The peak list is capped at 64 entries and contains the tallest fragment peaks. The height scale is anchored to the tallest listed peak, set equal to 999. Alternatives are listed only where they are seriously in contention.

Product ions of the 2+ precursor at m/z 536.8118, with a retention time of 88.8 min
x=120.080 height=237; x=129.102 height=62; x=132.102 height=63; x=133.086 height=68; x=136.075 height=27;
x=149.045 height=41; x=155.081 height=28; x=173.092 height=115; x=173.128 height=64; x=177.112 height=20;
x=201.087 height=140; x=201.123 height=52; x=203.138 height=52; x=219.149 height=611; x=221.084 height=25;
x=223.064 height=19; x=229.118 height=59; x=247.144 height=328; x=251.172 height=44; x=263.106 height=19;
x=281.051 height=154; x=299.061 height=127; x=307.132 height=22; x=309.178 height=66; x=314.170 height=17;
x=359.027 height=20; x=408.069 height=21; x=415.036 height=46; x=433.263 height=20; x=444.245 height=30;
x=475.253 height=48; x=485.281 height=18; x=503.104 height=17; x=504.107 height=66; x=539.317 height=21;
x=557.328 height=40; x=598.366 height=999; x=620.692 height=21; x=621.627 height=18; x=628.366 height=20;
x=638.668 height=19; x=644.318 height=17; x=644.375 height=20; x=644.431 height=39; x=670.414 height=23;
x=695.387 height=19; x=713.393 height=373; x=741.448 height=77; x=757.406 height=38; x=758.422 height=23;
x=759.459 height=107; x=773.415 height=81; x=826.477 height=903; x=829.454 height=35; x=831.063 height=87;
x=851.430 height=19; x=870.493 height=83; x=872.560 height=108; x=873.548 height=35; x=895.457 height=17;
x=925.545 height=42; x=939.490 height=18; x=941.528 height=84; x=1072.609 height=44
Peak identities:
mz,ion
132.102,y1
598.366,y5
713.393,y6
826.477,y7
925.545,y8
247.144,b2
475.253,b4
229.118,y2-NH3
695.387,y6-H2O
219.149,a2
1072.609,precursor
120.080,imm(F)
Possible sequences:
1. FVIDPVRNL | 99%
Modified residues: none
Chemical formula: C50H81N13O13
Calculated mass: 1071.6077 Da
Precursor error: +1.3 ppm
Intensity explained: 60%
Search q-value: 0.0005
Source protein: Epiplakin (EPPK1, P58107)
Taxon: Homo sapiens
Measured neutral mass: 1071.609 Da

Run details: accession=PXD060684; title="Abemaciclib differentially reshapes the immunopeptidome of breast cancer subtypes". The sample was taken from Homo sapiens. Experimental condition: strain: CAMA-1; material: cell line; health: breast adenocarcinoma (HR+); treatment: abemaciclib. The peptides under study were measured in the absence of a protease digestion step. What were the spectra measured on? LTQ FT.